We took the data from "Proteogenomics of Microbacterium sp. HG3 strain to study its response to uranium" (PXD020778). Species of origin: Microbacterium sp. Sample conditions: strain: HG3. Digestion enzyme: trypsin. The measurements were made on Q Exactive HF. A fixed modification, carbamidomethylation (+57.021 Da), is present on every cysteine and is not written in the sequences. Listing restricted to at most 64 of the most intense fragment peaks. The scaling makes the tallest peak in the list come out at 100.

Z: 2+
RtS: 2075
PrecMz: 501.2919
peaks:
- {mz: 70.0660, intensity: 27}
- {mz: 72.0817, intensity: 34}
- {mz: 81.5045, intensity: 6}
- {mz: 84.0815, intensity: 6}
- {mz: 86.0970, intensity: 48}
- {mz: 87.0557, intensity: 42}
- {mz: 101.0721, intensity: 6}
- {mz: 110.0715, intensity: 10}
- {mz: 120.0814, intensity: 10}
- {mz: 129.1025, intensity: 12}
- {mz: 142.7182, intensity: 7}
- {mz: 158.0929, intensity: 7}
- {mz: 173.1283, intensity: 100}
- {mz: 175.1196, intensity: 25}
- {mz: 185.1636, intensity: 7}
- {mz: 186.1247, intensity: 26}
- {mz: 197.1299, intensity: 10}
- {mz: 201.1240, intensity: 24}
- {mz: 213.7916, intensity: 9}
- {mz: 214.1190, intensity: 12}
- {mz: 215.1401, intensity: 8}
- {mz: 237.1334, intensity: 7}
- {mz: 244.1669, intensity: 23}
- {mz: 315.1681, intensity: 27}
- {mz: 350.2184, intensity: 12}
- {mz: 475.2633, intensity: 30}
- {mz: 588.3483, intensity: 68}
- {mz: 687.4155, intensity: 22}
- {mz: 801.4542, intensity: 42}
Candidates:
* SLNVLTQAR (firm)
Theoretical neutral mass: 1000.5665 Da; Share of listed intensity explained: 80%; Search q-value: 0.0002; Measured neutral mass: 1000.569 Da
Matched peaks:
- y1 +R, 175.1196
- y4 +TQA, 475.2633
- y5 +L, 588.3483
- y6 +V, 687.4155
- y7 +N, 801.4542
- b2 +SL, 201.1240
- b3 +N, 315.1681
- y1-NH3, 158.0929
- a2, 173.1283
- int(NV-CO), 186.1247
- int(LT-H2O), 197.1299
- int(NV), 214.1190
- int(LT), 215.1401
- imm(V), 72.0817
- imm(L/I), 86.0970
- imm(N), 87.0557
- imm(Q), 101.0721